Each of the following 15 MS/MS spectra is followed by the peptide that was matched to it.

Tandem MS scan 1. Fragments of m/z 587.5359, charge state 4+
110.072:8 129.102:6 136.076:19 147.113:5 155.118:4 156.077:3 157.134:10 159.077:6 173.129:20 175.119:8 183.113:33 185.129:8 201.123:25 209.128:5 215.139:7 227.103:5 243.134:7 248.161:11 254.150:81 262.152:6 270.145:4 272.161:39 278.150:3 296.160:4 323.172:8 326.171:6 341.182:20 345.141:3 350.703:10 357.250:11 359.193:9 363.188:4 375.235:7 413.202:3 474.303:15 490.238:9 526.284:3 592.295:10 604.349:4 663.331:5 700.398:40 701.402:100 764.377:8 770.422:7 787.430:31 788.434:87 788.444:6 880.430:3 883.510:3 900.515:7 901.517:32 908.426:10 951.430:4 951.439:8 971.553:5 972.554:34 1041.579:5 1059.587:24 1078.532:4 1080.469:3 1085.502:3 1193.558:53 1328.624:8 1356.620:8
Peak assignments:
y1 +K	147.11
y2 +T	248.16
y3 +D	363.19
y5 +TQ	592.30
y6 +A	663.33
y7 +T	764.38
b2 +IE	243.13
b7	908.43
b8^2+ +A	490.24
b9 +V	1078.53
b10 +D	1193.56
b11 +Y	1356.62
y1-H2O	129.10
a2	215.14
a7	880.43
a11	1328.62
imm. H	110.07
imm. Y	136.08
What it could be:
* IEYHVEHAVDYVQTATQDTK (near certain, 99%)
Calculated monoisotopic mass: 2346.1128 Da; Order not fixed by the main ion series: I1-E2, Y3-H7, V12-Q13, T16-Q17

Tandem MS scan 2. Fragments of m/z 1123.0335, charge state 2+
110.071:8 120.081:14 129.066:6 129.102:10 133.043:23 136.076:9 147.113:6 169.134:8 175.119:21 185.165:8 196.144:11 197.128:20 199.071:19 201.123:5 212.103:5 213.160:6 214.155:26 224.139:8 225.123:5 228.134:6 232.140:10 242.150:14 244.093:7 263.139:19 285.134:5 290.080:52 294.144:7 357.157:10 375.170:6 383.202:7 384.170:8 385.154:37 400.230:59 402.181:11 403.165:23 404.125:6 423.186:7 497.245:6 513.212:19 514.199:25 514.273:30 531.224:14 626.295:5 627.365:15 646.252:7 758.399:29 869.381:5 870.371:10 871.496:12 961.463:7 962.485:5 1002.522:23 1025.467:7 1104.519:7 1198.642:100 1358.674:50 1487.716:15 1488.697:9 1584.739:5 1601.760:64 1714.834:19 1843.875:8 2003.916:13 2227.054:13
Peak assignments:
y1 +R	175.12
y2 +G	232.14
y4 +PA	400.23
y5 +N	514.27
y7 +ML	758.40
y9 +ML	1002.52
y11 +PV	1198.64
y12 +C[Carbamidomethyl]	1358.67
y13 +E	1487.72
y14 +N	1601.76
y15 +I	1714.83
y16 +E	1843.88
y17 +C[Carbamidomethyl]	2003.92
b2 +QI	242.15
b3 +C[Carbamidomethyl]	402.18
b4 +E	531.22
y4-NH3	383.20
y5-NH3	497.25
y14-NH3	1584.74
b2-H2O	224.14
b2-NH3	225.12
b3-H2O	384.17
b3-NH3	385.15
b4-H2O	513.21
b4-NH3	514.20
b5-H2O	626.30
b7-H2O	869.38
b7-NH3	870.37
a2	214.16
internal AG	129.07
internal PV-CO	169.13
internal PV	197.13
internal NP	212.10
internal IN	228.13
internal NE	244.09
internal C[Carbamidomethyl]E	290.08
internal C[Carbamidomethyl]PV	357.16
internal IC[Carbamidomethyl]E	403.17
internal NEC[Carbamidomethyl]	404.13
imm. C(cam)	133.04
What it could be:
* QIC[Carbamidomethyl]EINEC[Carbamidomethyl]PVMLMLNPAGR (near certain, 99%)
Calculated monoisotopic mass: 2244.0523 Da; Order not fixed by the main ion series: Q1-I2, P9-V10, M11-L12, M13-L14, P16-A17

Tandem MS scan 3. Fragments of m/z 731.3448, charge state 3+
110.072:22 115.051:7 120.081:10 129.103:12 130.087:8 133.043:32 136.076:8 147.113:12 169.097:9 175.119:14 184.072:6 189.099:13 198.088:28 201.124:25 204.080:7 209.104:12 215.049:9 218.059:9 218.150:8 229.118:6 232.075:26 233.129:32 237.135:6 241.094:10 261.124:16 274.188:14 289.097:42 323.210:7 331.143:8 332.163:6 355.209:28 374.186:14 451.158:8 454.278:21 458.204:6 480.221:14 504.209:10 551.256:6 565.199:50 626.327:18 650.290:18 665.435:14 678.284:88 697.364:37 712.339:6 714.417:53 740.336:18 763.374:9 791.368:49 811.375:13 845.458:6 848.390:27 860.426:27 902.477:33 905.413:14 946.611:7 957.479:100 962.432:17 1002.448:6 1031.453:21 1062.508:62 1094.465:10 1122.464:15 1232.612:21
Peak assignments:
y1 +K	147.11
y2 +A	218.15
y3 +H	355.21
y4 +V	454.28
y6 +GD	626.33
y7 +A	697.36
y8 +Y	860.43
y9 +P	957.48
b4	451.16
b5 +N	565.20
b6 +L	678.28
b7 +L	791.37
b8 +G	848.39
b9 +G	905.41
b10 +G	962.43
b11 +C[Carbamidomethyl]	1122.46
y1-H2O	129.10
y1-NH3	130.09
y2-NH3	201.12
a6	650.29
a7	763.37
a11	1094.47
internal GG	115.05
internal HA	209.10
internal GC[Carbamidomethyl]	218.06
internal PY-CO	233.13
internal VH	237.14
internal PY	261.12
internal GC[Carbamidomethyl]L	331.14
internal PYA	332.16
internal HDNL	480.22
internal PYAGD	504.21
imm. H	110.07
imm. C(cam)	133.04
imm. Y	136.08
What it could be:
* [Gln->pyro-Glu]-QSHDNLLGGGC[Carbamidomethyl]LPYAGDVHAK (near certain, 99%)
Calculated monoisotopic mass: 2191.0117 Da; Order not fixed by the main ion series: Q1-D4, G16-D17

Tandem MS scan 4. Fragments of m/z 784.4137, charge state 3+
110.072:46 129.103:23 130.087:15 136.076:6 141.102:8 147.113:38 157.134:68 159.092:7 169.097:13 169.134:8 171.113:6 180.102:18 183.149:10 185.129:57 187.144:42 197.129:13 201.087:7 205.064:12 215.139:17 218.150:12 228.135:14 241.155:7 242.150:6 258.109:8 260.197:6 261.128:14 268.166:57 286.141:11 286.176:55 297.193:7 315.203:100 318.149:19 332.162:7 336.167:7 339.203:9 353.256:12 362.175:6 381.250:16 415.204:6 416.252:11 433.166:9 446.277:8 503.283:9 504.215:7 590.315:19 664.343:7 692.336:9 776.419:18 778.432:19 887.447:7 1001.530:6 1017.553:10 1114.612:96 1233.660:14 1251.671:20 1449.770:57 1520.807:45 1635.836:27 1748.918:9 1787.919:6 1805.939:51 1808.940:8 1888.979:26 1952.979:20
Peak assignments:
y1 +K	147.11
y2 +A	218.15
y3 +P	315.20
y4 +T	416.25
y5 +S	503.28
y6 +S	590.32
y8 +SV	776.42
y10 +IQ	1017.55
y11 +P	1114.61
y12 +H	1251.67
y14 +PT	1449.77
y15 +A	1520.81
y16 +D	1635.84
y17 +L	1748.92
y18 +G	1805.94
y19 +M[Oxidation]	1952.98
b2 +AL	185.13
b3 +T	286.18
y1-H2O	129.10
y1-NH3	130.09
y3-H2O	297.19
y9-NH3	887.45
y12-H2O	1233.66
y18-H2O	1787.92
y19-CH4SO	1888.98
b3-H2O	268.17
b4-H2O	381.25
a2	157.13
internal AP-CO	141.10
internal AP	169.10
internal GL	171.11
internal LT-CO	187.14
internal LT-H2O	197.13
internal M[Oxidation]G	205.06
internal LT	215.14
internal IQ	242.15
internal LM[Oxidation]	261.13
internal GLD	286.14
internal LM[Oxidation]G	318.15
internal PTH	336.17
internal PIQ	339.20
internal TLM[Oxidation]	362.18
imm. H	110.07
What it could be:
* ALTLM[Oxidation]GLDAPTHPIQSVSSTPAK (near certain, 99%)
Calculated monoisotopic mass: 2350.2202 Da; Order not fixed by the main ion series: A1-L2, P10-T11, I14-Q15, S16-V17

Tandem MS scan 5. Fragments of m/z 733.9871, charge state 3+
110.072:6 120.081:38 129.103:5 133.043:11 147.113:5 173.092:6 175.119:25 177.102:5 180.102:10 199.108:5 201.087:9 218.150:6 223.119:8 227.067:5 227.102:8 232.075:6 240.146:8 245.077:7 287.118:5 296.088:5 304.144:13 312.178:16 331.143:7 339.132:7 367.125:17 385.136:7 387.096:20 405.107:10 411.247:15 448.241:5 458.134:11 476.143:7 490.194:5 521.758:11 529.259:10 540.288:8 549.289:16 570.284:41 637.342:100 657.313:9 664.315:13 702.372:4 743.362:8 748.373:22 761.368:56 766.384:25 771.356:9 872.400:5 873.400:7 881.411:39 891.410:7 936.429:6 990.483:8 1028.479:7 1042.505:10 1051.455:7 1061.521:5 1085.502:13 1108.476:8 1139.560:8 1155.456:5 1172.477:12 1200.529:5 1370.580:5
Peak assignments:
y1 +R	175.12
y2 +H	312.18
y3 +V	411.25
y4 +E	540.29
y5 +P	637.34
y6 +E	766.38
y7 +D	881.41
y8 +F	1028.48
y9 +G	1085.50
y10 +D	1200.53
b2 +M[Oxidation]R	304.14
b4 +PQ	529.26
b5 +Q	657.31
b6 +N	771.36
b11	1172.48
y6-H2O	748.37
b2-CH4SO	240.15
b2-NH3	287.12
b9-CH4SO	936.43
b10-CH4SO	1051.46
b11-CH4SO	1108.48
b11-NH3	1155.46
b13-CH4SO	1370.58
a6	743.36
internal EP-CO	199.11
internal DE-H2O	227.07
internal EP	227.10
internal DE	245.08
imm. H	110.07
imm. F	120.08
What it could be:
* M[Oxidation]RPQQNGGDDGFDEPEVHR (near certain, 99%)
Calculated monoisotopic mass: 2198.9399 Da; Order not fixed by the main ion series: M1-R2, P3-Q4, G7-D9

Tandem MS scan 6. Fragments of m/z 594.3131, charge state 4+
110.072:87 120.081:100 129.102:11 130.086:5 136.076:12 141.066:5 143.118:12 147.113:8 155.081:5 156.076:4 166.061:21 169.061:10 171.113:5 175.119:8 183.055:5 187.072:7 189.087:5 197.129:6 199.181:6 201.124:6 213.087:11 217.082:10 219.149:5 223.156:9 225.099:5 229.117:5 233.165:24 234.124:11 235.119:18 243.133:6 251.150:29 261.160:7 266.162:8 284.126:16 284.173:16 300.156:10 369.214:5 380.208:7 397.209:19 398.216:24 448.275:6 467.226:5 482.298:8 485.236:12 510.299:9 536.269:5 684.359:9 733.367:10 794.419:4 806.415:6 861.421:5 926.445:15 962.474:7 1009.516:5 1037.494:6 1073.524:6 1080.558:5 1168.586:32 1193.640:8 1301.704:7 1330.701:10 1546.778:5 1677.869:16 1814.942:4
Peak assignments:
y4	485.24
y7 +HAI	806.42
y9^2+ +HQ	536.27
y10 +P	1168.59
y15	1677.87
y16 +H	1814.94
b2 +EG	187.07
b3 +L	300.16
b7	794.42
y2-H2O	243.13
y4-H2O	467.23
b2-H2O	169.06
b9-H2O	962.47
internal PGE	284.13
internal PGEL	397.21
internal FIH	398.22
internal PHQHAI	684.36
imm. H	110.07
imm. F	120.08
What it could be:
* EGLFIHPGELLPHQHAIHSEL (very likely, 90%)
Calculated monoisotopic mass: 2373.2230 Da; Order not fixed by the main ion series: E1-G2, F4-I5, G8-L11, H13-Q14, H15-I17, H18-L21

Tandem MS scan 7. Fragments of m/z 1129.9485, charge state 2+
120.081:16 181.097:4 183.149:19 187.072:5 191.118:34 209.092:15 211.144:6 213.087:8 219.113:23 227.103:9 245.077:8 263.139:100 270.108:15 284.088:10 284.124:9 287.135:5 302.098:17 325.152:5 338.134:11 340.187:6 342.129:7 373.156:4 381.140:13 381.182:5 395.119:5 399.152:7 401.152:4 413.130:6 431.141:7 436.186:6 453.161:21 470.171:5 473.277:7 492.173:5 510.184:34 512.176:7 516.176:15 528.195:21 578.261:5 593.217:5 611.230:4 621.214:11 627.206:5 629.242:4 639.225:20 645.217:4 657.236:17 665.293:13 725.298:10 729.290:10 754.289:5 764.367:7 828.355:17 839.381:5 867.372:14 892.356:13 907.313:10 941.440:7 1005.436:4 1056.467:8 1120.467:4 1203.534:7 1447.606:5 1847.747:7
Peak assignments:
y3 +SM[Oxidation]K	381.18
y6 +SNM[Oxidation]	729.29
y7 +Y	892.36
y8 +I	1005.44
y9 +D	1120.47
b2 +AF	219.11
y5-CH4SO	578.26
y6-CH4SO	665.29
y7-CH4SO	828.36
y8-CH4SO	941.44
y9-CH4SO	1056.47
y10-CH4SO	1203.53
y12-CH4SO	1447.61
y16-CH4SO	1847.75
a2	191.12
imm. F	120.08
What it could be:
* AFEPDGMDEFDIYSNM[Oxidation]SM[Oxidation]K (very likely, 90%)
Calculated monoisotopic mass: 2257.8854 Da; Order not fixed by the main ion series: A1-F2, E3-F10, S14-M16, S17-K19

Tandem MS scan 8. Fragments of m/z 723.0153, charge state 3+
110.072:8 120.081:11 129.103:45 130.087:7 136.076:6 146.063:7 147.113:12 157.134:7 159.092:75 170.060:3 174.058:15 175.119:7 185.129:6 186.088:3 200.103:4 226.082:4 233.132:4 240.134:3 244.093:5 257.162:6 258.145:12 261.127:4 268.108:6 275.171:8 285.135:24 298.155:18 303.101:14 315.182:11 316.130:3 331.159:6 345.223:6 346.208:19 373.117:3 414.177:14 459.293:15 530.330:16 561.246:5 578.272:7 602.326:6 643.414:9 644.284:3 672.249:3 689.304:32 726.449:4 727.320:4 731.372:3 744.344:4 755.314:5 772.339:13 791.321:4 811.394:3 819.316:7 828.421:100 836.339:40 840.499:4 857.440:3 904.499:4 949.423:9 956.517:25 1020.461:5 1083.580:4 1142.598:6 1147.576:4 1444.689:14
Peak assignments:
y1 +K	147.11
y2 +Q	275.17
y3 +A	346.21
y4 +L	459.29
y5 +A	530.33
y6 +L	643.41
y8 +NM[Oxidation]	904.50
y10 +NE	1147.58
b2 +FH	285.14
b3 +E	414.18
b4 +F	561.25
b5 +Q	689.30
b6 +M[Oxidation]	836.34
b7 +L	949.42
b8 +A	1020.46
y1-H2O	129.10
y1-NH3	130.09
y2-H2O	257.16
y2-NH3	258.15
y7-CH4SO	726.45
y8-CH4SO	840.50
y10-CH4SO	1083.58
b6-CH4SO	772.34
b6-NH3	819.32
imm. H	110.07
imm. F	120.08
What it could be:
* FHEFQM[Oxidation]LANENM[Oxidation]LALAQK (near certain, 99%)
Calculated monoisotopic mass: 2166.0238 Da; Order not fixed by the main ion series: F1-H2, N9-E10, N11-M12

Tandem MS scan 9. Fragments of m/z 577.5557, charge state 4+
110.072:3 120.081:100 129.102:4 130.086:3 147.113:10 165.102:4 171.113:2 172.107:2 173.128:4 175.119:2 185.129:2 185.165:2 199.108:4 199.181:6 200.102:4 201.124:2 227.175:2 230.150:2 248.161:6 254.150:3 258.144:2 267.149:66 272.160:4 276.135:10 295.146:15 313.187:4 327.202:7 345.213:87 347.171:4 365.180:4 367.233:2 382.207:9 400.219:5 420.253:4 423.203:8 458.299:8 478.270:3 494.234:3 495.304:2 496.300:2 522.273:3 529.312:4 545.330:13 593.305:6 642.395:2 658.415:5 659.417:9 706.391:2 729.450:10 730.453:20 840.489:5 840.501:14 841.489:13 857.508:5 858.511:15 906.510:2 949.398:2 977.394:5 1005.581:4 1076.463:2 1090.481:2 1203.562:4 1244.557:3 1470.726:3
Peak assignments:
y1 +R	175.12
y4 +SM[Oxidation]L	522.27
y5 +A	593.31
y6 +I	706.39
y8 +SI	906.51
y9 +V	1005.58
b2 +IL	227.18
b10	1203.56
y5-CH4SO	529.31
y6-CH4SO	642.40
b13-H2O	1470.73
a2	199.18
imm. H	110.07
What it could be:
* ILTVDEHEEHVVSIIASM[Oxidation]LR (very likely, 90%)
Calculated monoisotopic mass: 2306.1940 Da; Order not fixed by the main ion series: T3-H10, S13-I14, S17-L19

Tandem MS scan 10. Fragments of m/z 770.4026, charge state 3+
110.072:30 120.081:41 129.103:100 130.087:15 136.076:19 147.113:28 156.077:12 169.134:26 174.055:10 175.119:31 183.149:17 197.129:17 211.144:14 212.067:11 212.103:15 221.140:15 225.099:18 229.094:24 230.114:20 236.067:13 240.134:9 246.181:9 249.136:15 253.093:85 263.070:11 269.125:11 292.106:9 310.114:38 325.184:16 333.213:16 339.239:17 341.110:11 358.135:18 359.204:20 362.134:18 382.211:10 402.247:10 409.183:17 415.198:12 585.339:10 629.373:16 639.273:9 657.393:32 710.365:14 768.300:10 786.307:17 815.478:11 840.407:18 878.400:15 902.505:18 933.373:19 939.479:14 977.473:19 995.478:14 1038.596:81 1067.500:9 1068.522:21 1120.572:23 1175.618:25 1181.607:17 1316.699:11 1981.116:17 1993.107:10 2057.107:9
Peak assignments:
y1 +K	147.11
y2 +V	246.18
y3 +S	333.21
y6 +PNI	657.39
y10	1038.60
y19	2057.11
b2 +DH	253.09
b3 +G	310.11
b4 +V	409.18
b6 +TE	639.27
b7 +M[Oxidation]	786.31
b8 +F	933.37
y1-H2O	129.10
y1-NH3	130.09
y19-CH4SO	1993.11
b3-H2O	292.11
b7-H2O	768.30
a2	225.10
internal PGN	269.13
internal PLK	339.24
internal PGNL	382.21
imm. H	110.07
imm. F	120.08
What it could be:
* DHGVTEM[Oxidation]FPLKPGNLPNISVK (near certain, 99%)
Calculated monoisotopic mass: 2308.1886 Da; Order not fixed by the main ion series: D1-H2, T5-E6, P9-K11, P12-L15, P16-I18

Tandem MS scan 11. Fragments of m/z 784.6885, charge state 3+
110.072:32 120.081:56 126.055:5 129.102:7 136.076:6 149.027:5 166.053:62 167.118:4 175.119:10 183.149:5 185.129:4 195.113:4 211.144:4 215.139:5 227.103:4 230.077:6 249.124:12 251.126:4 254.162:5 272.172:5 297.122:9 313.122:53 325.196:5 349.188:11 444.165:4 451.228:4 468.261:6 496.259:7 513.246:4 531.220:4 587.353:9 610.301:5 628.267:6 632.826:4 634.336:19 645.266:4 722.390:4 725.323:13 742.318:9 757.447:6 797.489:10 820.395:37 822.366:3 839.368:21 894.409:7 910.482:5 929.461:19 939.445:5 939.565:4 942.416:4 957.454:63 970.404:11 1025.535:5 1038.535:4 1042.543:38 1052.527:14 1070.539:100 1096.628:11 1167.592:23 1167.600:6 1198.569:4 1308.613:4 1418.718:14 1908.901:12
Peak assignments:
y1 +M[Oxidation]	166.05
y2 +F	313.12
y3 +M	444.17
b2 +RP	254.16
b3 +A	325.20
b6 +PPD	634.34
b8 +AD	820.40
b9 +H	957.45
b10 +L	1070.54
b11 +P	1167.59
b12^2+ +P	632.83
b14 +PG	1418.72
b18	1908.90
y2-CH4SO	249.12
b9-H2O	939.45
b10-H2O	1052.53
a9	929.46
a10	1042.54
internal PP-CO	167.12
internal LP-CO	183.15
internal PP	195.11
internal LP	211.14
internal ND	230.08
internal PPPG	349.19
internal PPPGF	496.26
internal PPGFN	513.25
internal PGFND	531.22
internal PPPGFN	610.30
internal PGFNDN	645.27
imm. H	110.07
imm. F	120.08
What it could be:
* RPAPPDADHLPPPGFNDNMFM[Oxidation] (near certain, 99%)
Calculated monoisotopic mass: 2351.0463 Da; Order not fixed by the main ion series: R1-P2, P4-D6, A7-D8, P13-G14, F15-N18

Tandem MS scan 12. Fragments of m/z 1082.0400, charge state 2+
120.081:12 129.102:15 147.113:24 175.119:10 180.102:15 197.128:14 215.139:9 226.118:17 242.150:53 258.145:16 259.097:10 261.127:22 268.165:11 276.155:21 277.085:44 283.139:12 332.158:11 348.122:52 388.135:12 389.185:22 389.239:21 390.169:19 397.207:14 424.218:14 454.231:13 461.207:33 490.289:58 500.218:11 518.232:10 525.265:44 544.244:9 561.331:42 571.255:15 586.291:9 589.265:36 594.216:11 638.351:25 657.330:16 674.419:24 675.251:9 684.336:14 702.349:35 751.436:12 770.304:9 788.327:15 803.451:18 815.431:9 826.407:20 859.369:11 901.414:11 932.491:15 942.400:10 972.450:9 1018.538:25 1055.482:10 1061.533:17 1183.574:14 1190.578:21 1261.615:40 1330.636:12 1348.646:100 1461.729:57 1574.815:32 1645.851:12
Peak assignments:
y1 +K	147.11
y2 +E	276.16
y3 +L	389.24
y4 +T	490.29
y7 +ELA	803.45
y8 +E	932.49
y9 +E	1061.53
y10 +E	1190.58
y11 +A	1261.62
y12 +S	1348.65
y13 +L	1461.73
y14 +L	1574.82
y15 +A	1645.85
b3 +GAL	242.15
b4 +M[Oxidation]	389.19
b5 +E	518.23
b6 +A	589.27
b7 +L	702.35
b8 +L	815.43
y1-H2O	129.10
y2-H2O	258.15
y12-H2O	1330.64
b5-CH4SO	454.23
b5-H2O	500.22
b6-CH4SO	525.27
b6-H2O	571.26
b7-CH4SO	638.35
b7-H2O	684.34
b8-CH4SO	751.44
internal TL-H2O	197.13
internal TL	215.14
internal LM[Oxidation]	261.13
internal M[Oxidation]E	277.09
internal M[Oxidation]EA	348.12
internal EEE	388.14
internal LM[Oxidation]E	390.17
internal ALM[Oxidation]E	461.21
What it could be:
* GALM[Oxidation]EALLSAEEEELATLEK (near certain, 99%)
Calculated monoisotopic mass: 2162.0664 Da; Order not fixed by the main ion series: G1-L3, E14-A16

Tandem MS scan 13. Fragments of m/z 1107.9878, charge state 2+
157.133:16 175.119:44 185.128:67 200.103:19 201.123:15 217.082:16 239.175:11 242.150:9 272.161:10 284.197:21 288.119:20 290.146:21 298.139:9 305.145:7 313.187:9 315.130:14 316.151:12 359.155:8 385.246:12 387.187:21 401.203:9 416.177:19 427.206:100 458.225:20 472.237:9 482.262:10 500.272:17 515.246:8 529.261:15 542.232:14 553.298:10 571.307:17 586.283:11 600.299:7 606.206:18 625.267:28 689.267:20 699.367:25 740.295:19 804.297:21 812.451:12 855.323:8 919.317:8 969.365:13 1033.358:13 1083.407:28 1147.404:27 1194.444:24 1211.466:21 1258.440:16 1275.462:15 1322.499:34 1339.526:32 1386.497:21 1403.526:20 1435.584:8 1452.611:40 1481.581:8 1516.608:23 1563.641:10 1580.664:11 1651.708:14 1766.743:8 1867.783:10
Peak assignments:
y1 +R	175.12
y2 +D	290.15
y3 +H	427.21
y4 +D	542.23
y5 +M[Oxidation]	689.27
y6 +D	804.30
y7 +D	919.32
y8 +N	1033.36
y9 +N	1147.40
y10 +Q	1275.46
y11 +Q	1403.53
y12 +L	1516.61
b2 +IA	185.13
b3 +V	284.20
b4 +T	385.25
b5 +D	500.27
b6 +A	571.31
b7 +Q	699.37
b8 +L	812.45
y5-CH4SO	625.27
y6-CH4SO	740.30
y7-CH4SO	855.32
y8-CH4SO	969.37
y9-CH4SO	1083.41
y10-CH4SO	1211.47
y10-NH3	1258.44
y11-CH4SO	1339.53
y11-NH3	1386.50
y12-CH4SO	1452.61
y13-CH4SO	1580.66
y14-CH4SO	1651.71
y15-CH4SO	1766.74
y16-CH4SO	1867.78
b5-H2O	482.26
b6-H2O	553.30
a2	157.13
internal AQ	200.10
internal VT	201.12
internal TD	217.08
internal QL	242.15
internal AVT	272.16
internal TDA	288.12
internal VTD-H2O	298.14
internal AQL	313.19
internal DAQ	315.13
internal VTD	316.15
internal AVTD	387.19
internal TDAQ	416.18
What it could be:
* IAVTDAQLQQNNDDM[Oxidation]DHDR (near certain, 99%)
Calculated monoisotopic mass: 2213.9607 Da; Order not fixed by the main ion series: I1-A2

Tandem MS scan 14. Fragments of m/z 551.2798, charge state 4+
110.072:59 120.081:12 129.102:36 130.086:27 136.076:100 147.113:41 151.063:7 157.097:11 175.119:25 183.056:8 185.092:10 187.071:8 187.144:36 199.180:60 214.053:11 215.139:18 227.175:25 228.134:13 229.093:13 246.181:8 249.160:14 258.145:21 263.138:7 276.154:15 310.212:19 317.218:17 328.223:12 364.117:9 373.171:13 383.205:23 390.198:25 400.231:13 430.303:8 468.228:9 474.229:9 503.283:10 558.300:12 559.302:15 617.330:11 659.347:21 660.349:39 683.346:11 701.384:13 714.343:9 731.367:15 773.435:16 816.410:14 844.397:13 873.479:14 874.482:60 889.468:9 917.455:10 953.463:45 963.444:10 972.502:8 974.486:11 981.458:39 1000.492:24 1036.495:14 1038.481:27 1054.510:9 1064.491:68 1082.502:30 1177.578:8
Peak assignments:
y1 +K	147.11
y2 +E	276.15
y3 +N	390.20
y4 +L	503.28
y5 +N	617.33
y6 +N	731.37
b3 +TM[Oxidation]D	364.12
b7	844.40
b8 +H	981.46
b9 +T	1082.50
y1-H2O	129.10
y1-NH3	130.09
y2-H2O	258.15
y3-NH3	373.17
y6-NH3	714.34
b2-CH4SO	185.09
b8-CH4SO	917.46
b8-H2O	963.44
b9-H2O	1064.49
b10-H2O	1177.58
a8	953.46
a9	1054.51
imm. H	110.07
imm. Y	136.08
What it could be:
* TM[Oxidation]DIRPNHTIYINNLNEK (near certain, 99%)
Calculated monoisotopic mass: 2201.0899 Da; Order not fixed by the main ion series: T1-D3, I4-N7, I10-I12

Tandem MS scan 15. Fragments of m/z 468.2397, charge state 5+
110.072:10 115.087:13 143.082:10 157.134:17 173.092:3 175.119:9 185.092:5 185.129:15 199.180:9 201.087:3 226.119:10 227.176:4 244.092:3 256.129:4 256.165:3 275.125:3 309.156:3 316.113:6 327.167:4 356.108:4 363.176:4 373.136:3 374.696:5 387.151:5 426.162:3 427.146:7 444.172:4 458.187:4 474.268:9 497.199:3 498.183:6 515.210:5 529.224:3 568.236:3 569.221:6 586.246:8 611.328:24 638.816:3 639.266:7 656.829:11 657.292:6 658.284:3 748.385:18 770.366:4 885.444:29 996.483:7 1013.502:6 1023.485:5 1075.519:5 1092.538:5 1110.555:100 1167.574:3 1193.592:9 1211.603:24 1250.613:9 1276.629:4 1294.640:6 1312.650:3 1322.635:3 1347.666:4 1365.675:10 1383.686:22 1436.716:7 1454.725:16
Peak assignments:
y1 +R	175.12
y4 +VAE	474.27
y5 +H	611.33
y6 +H	748.39
y6^2+	374.70
y7 +H	885.44
y8 +Q	1013.50
y9 +P	1110.56
y10 +T	1211.60
y11 +T	1312.65
y11^2+	656.83
y12 +A	1383.69
y13 +A	1454.73
b2 +QD	244.09
b3 +E	373.14
b4 +A	444.17
b5 +A	515.21
b6 +A	586.25
b8 +AL	770.37
y8-NH3	996.48
y9-H2O	1092.54
y10-H2O	1193.59
y11-H2O	1294.64
y12-H2O	1365.68
y13-H2O	1436.72
b3-NH3	356.11
b4-H2O	426.16
b4-NH3	427.15
b5-H2O	497.20
b5-NH3	498.18
b6-H2O	568.24
b6-NH3	569.22
internal AA-CO	115.09
internal AA	143.08
internal AL-CO	157.13
internal AT	173.09
internal AL	185.13
internal LL-CO	199.18
internal EA	201.09
internal PQ	226.12
internal LL	227.18
internal AAL	256.17
internal HH	275.13
internal TPQ-H2O	309.16
internal DEA	316.11
internal TPQ	327.17
internal PQH	363.18
internal DEAA	387.15
imm. H	110.07
What it could be:
* QDEAAAALLAATTPQHHHVAER (near certain, 99%)
Calculated monoisotopic mass: 2336.1622 Da; Order not fixed by the main ion series: Q1-D2, A7-L8, V19-E21

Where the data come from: Species listed for the study: Spodoptera frugiperda and Trichoplusia ni. Digestion: trypsin. Processing: isotope clusters collapsed and converted to charge 1; other peaks left as measured.